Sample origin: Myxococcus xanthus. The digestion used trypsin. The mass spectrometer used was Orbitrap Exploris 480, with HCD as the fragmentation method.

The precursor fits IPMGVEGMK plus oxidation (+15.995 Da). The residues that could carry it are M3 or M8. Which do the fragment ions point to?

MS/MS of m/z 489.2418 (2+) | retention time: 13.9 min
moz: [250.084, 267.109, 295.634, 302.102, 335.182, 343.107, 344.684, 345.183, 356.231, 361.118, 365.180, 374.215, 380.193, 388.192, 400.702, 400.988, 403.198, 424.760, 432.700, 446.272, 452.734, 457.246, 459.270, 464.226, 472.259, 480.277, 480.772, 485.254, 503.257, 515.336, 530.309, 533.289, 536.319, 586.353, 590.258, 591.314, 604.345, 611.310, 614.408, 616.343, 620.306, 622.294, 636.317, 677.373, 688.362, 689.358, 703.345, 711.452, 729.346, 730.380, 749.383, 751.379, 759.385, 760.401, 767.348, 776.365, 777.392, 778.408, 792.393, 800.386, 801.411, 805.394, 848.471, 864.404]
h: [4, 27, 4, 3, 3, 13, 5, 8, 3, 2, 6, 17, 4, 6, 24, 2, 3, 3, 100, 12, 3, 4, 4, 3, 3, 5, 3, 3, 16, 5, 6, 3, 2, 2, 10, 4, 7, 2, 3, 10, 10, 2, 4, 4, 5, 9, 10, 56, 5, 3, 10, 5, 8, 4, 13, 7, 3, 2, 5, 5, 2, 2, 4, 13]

The site turns out to be M3: IPM[+15.9949]GVEGMK. M3 accounts for y3 at 335.182, y4 at 464.226 and y6 at 620.306, which M8 cannot do.

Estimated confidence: fairly high
Peaks accounted for:
y8++ 432.700
y8-CH4SO++ 400.702
y8 864.404
y7 767.348
y6 620.306
y7-CH4SO 703.345
precursor-CH4SO++ 457.246
y3 335.182
y4 464.226